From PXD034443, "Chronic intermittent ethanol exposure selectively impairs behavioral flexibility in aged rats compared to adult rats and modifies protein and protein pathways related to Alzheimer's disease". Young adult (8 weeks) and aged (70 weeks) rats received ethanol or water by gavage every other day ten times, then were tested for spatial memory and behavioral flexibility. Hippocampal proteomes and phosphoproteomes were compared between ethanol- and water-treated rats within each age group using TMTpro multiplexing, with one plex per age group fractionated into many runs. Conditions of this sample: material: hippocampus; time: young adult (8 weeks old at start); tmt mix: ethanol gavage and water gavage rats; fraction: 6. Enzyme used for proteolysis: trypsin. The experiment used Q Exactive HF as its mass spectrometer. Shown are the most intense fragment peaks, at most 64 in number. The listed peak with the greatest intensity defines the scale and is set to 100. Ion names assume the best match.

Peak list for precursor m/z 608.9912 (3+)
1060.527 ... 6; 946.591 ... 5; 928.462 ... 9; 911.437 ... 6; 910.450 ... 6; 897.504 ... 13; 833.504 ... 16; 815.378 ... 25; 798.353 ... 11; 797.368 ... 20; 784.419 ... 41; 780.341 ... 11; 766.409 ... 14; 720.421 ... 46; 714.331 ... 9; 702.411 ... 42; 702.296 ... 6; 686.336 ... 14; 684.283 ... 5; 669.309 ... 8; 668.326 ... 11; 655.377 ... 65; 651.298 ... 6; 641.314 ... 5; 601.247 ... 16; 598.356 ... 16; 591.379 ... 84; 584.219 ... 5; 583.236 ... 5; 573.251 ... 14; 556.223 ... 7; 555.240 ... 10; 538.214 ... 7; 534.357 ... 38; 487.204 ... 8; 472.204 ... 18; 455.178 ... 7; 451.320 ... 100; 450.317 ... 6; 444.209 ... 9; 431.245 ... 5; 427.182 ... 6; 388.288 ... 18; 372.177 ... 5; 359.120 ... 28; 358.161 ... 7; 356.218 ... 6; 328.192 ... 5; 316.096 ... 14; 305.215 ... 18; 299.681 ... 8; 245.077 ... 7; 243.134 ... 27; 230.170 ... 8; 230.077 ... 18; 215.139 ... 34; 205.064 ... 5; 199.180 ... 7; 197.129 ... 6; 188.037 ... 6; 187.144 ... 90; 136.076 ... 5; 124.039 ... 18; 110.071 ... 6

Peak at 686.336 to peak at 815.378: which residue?
The two peaks differ by 129.042; this matches glutamate (E), residue mass 129.043.

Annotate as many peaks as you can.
{"451.320": "y1", "598.356": "y2", "299.681": "y2++", "655.377": "y3", "328.192": "y3++", "784.419": "y4", "897.504": "y5", "215.139": "b2", "444.209": "b4", "573.251": "b5", "686.336": "b6", "815.378": "b7", "928.462": "b8", "534.357": "y2-CH4SO", "591.379": "y3-CH4SO", "720.421": "y4-CH4SO", "766.409": "y4-H2O", "833.504": "y5-CH4SO", "946.591": "y6-CH4SO", "197.129": "b2-H2O", "427.182": "b4-NH3", "555.240": "b5-H2O", "556.223": "b5-NH3", "668.326": "b6-H2O", "669.309": "b6-NH3", "797.368": "b7-H2O", "798.353": "b7-NH3", "910.450": "b8-H2O", "911.437": "b8-NH3", "187.144": "a2", "205.064": "int(GM[Oxidation])", "230.077": "int(ND)", "243.134": "int(EL)", "245.077": "int(DE)", "356.218": "int(LEI)", "358.161": "int(DEL)", "359.120": "int(NDE)", "372.177": "int(ELE)", "472.204": "int(LNDE)", "487.204": "int(DELE)", "305.215": "tag ion"}

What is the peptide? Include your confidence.
- TLNDELEIIEGM[Oxidation]K[TMTpro] - confident, 99%

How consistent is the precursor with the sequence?
Since the calculated m/z is 608.9910, the error works out to +0.4 ppm.

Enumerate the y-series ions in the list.
y1, y2, y3, y4 and y5.